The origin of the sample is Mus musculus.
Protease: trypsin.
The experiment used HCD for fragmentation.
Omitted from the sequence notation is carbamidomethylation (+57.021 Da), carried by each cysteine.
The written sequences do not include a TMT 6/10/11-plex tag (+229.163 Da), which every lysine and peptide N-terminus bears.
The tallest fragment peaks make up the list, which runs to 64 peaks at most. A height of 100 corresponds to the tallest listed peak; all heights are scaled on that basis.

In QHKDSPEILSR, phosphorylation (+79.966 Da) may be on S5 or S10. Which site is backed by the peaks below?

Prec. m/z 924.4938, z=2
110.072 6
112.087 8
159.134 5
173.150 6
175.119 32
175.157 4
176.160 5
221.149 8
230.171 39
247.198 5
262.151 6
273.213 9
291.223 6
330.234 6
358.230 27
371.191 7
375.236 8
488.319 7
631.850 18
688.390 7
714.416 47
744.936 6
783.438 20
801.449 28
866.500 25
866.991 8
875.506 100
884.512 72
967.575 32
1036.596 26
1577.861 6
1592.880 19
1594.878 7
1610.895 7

S5 fits y3 at 375.236, y4 at 488.319 and y6 at 714.416; the alternative, S10, fails to. S5 is the modified position, so the peptide reads QHKDS(ph)PEILSR.

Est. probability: 99%
Labelled peaks: 110.07 = immonium H | 112.09 = immonium R-NH3 | 175.12 = y1 | 230.17 = tag ion | 262.15 = y2 | 330.23 = a1 | 358.23 = b1 | 375.24 = y3 | 488.32 = y4 | 631.85 = b7-H3PO4 2+ | 688.39 = b8-H3PO4 2+ | 714.42 = y6 | 744.94 = b9-H3PO4 2+ | 783.44 = y7-H3PO4 | 875.51 = p-H3PO4 2+ | 967.58 = b4 | 1036.60 = b5-H3PO4